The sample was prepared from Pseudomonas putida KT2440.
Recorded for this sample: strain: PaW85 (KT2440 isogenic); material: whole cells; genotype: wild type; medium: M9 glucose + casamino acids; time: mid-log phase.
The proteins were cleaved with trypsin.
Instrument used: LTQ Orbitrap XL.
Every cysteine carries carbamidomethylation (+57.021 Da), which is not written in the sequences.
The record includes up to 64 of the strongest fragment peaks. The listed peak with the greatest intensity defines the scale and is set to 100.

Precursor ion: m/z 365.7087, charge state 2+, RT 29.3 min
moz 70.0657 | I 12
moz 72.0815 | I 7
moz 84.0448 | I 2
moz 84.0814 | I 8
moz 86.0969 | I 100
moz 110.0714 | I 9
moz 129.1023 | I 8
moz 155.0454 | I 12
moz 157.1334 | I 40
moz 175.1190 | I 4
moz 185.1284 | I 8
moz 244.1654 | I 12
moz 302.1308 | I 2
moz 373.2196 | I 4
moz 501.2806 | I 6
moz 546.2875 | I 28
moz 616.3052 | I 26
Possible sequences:
#1 ALSTNPK (leaning, 80%)
Matched peaks:
70.07  imm(P)
84.08  imm(K-NH3)
86.10  imm(L/I)
129.10  y1-H2O
157.13  a2
185.13  b2
244.17  y2
546.29  y5